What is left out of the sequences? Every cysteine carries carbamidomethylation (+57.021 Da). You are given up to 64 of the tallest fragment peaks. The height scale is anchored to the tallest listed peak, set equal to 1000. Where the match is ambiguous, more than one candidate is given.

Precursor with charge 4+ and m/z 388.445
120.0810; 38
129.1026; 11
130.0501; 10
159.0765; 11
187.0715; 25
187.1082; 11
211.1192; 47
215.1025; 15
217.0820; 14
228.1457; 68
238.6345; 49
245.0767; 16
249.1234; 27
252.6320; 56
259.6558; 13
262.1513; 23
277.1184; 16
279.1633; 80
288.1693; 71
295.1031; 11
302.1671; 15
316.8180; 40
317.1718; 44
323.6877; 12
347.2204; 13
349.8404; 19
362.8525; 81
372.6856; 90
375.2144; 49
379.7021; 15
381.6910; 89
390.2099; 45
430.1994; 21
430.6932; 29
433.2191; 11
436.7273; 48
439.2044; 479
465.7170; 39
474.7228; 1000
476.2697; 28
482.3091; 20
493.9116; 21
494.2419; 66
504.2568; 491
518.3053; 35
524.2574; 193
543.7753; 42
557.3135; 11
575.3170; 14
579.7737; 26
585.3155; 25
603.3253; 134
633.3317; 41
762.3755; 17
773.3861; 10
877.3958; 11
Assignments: [(262.1513, "y2 +SR"), (390.2099, "y3 +Q"), (518.3053, "y4 +K"), (259.6558, "y4²⁺"), (633.3317, "y5 +D"), (317.1718, "y5²⁺"), (762.3755, "y6 +E"), (381.6910, "y6²⁺"), (877.3958, "y7 +D"), (439.2044, "y7²⁺"), (474.7228, "y8²⁺ +A"), (316.8180, "y8³⁺"), (524.2574, "y9²⁺ +V"), (349.8404, "y9³⁺"), (493.9116, "y12³⁺ +RFE"), (228.1457, "b2 +AR"), (375.2144, "b3 +F"), (504.2568, "b4 +E"), (252.6320, "b4²⁺"), (603.3253, "b5 +V"), (302.1671, "b5²⁺"), (372.6856, "y6-H2O²⁺"), (430.1994, "y7-H2O²⁺"), (430.6932, "y7-NH3²⁺"), (465.7170, "y8-H2O²⁺"), (579.7737, "y10-H2O²⁺"), (211.1192, "b2-NH3"), (585.3155, "b5-H2O"), (347.2204, "a3"), (159.0765, "internal AD-CO"), (187.0715, "internal AD"), (217.0820, "internal DE-CO"), (245.0767, "internal DE"), (249.1234, "internal FE-CO"), (277.1184, "internal FE"), (433.2191, "internal RFE"), (120.0810, "immonium F")]
ID: ARFEVADEDKQSR - confident, 99%
Share of listed intensity explained: 85%
Bonds covered: 11 of 12
Neutral mass: 1549.751 Da
Residues the ladder does not order: S12-R13

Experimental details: Fragmentation was done with HCD. No biological sample was used; the peptides were synthesised.